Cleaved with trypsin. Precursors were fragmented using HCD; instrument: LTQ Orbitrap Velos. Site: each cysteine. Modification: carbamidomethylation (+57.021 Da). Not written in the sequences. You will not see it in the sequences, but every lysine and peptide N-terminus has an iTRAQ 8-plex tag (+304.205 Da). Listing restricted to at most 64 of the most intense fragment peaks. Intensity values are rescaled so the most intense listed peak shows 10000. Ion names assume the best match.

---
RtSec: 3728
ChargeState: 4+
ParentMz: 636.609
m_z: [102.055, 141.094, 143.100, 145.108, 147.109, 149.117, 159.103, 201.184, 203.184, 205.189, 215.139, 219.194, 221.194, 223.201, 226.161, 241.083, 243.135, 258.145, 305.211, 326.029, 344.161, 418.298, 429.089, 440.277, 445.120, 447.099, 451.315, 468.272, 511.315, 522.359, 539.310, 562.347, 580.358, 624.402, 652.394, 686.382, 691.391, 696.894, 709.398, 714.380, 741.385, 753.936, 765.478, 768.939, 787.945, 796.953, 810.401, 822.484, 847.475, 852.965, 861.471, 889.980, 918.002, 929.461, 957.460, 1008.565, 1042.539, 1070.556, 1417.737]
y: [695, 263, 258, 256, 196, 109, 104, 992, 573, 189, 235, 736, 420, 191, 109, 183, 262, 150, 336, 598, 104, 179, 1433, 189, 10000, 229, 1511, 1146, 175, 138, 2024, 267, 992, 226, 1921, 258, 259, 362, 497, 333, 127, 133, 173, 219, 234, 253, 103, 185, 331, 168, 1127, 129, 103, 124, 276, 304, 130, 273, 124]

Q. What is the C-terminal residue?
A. Lysine, symbol K.

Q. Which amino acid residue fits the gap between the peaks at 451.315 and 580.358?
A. The observed gap, 129.043, agrees with the residue mass of glutamate (E), 129.043.

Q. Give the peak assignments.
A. 451.32 y1 +K, 226.16 y1(2+), 580.36 y2 +E, 709.40 y3 +E, 889.98 y13(2+), 468.27 b1 +Y, 539.31 b2 +A, 652.39 b3 +I, 765.48 b4 +I, 822.48 b5 +G, 1008.57 b7 +AD, 696.89 b10(2+) +LRD, 796.95 b12(2+) +LS, 861.47 b13(2+) +E, 918.00 b14(2+) +L, 562.35 y2-H2O, 691.39 y3-H2O, 787.95 b12-H2O(2+), 852.97 b13-NH3(2+), 440.28 a1, 511.32 a2, 624.40 a3, 102.06 E immonium, 305.21 intact tag

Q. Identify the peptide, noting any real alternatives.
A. YAIIGADLRDLSELEEK (prob. 99%)

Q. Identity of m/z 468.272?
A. The peak at m/z 468.272 is assigned to b1, which represents the first residue (Y), charge 1+.

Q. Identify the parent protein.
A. Leucine carboxyl methyltransferase 1 (Lcmt1, Q6P4Z6, Rattus norvegicus), residues 163 to 179.

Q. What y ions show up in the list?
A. y1, y2, y3 and y13.

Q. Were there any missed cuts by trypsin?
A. The peptide has 1, after R9.